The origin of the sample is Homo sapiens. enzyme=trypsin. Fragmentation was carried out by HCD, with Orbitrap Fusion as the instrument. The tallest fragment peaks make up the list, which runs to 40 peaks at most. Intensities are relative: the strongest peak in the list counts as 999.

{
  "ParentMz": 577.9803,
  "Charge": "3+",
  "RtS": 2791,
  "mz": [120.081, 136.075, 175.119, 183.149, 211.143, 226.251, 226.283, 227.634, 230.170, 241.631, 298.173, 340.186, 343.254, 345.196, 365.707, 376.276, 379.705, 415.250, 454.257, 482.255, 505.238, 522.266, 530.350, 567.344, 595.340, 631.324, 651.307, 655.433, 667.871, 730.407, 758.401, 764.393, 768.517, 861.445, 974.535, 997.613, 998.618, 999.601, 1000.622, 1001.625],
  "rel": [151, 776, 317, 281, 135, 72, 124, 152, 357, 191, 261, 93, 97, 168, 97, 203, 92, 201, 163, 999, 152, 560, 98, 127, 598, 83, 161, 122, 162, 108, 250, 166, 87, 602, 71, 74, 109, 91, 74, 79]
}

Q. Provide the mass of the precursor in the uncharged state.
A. That works out to 1730.919 Da: (m/z − 1.00728) × 3.

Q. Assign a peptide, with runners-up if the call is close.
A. (tmt)-DHLYLPLEPSYR (very high, 99%)

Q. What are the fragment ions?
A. 175.12 -> y1+, 522.27 -> y4+, 651.31 -> y5+, 764.39 -> y6+, 861.45 -> y7+, 974.54 -> y8+, 345.20 -> b1+, 482.26 -> b2+, 241.63 -> b2++, 595.34 -> b3+, 298.17 -> b3++, 758.40 -> b4+, 379.71 -> b4++, 505.24 -> y4-NH3+, 454.26 -> a2+, 567.34 -> a3+, 730.41 -> a4+, 183.15 -> internal-LP-CO, 211.14 -> internal-LP, 340.19 -> internal-PLE, 136.08 -> Imm-Y, 230.17 -> cleaved tag

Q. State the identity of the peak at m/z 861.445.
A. At m/z 861.445: y7+, corresponding to the last 7 residues (PLEPSYR), charge 1+.

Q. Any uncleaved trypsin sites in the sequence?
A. None present.

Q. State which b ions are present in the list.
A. b1, b2, b3 and b4.